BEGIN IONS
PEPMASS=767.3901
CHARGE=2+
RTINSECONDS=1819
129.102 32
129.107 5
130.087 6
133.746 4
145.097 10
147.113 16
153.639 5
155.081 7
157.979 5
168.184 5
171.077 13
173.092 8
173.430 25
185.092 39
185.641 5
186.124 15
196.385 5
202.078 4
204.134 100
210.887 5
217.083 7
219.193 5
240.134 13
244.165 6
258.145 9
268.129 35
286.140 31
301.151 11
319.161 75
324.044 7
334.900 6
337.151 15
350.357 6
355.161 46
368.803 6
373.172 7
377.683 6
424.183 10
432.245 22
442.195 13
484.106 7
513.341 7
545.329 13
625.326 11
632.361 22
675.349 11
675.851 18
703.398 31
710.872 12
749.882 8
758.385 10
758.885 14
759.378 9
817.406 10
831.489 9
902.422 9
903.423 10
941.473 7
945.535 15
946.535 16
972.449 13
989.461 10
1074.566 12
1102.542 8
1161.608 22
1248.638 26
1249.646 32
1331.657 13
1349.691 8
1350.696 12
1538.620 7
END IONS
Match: [Acetyl]-AATSSENKASLIDGK
Posterior probability: 99%
Modified residues: acetylation on the N-terminus; Formula: C63H108N18O26; Error: -1.7 ppm; Cleavages seen: 13 of 14; Protein's organism: Beta vulgaris; Neutral mass: 1532.766 Da; Residues the ladder does not order: S5-E6
Fragment annotation:
129.10,y1-H2O+
130.09,y1-NH3+
145.10,internal AT-CO
147.11,y1+
155.08,internal AT-H2O
173.09,internal AT
185.09,b2+
186.12,y2-H2O+
204.13,y2+
217.08,internal SE
258.15,a3+
268.13,b3-H2O+
286.14,b3+
301.15,y3-H2O+
319.16,y3+
355.16,b4-H2O+
373.17,b4+
432.25,y4+
442.20,b5-H2O+
545.33,y5+
632.36,y6+
675.35,y13++
703.40,y7+
710.87,y14++
758.39,precursor-H2O++
758.89,precursor-NH3++
831.49,y8+
902.42,b9+
903.42,b9+ isotope
945.54,y9+
946.54,y9+ isotope
989.46,b10+
1102.54,b11+
1161.61,y11+
1248.64,y12+
1249.65,y12+ isotope
1349.69,y13+
1350.70,y13+ isotope

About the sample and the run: The protein sample was treated with trypsin for digestion. The peptide ions were fragmented by HCD; the mass spectrometer was Orbitrap Fusion.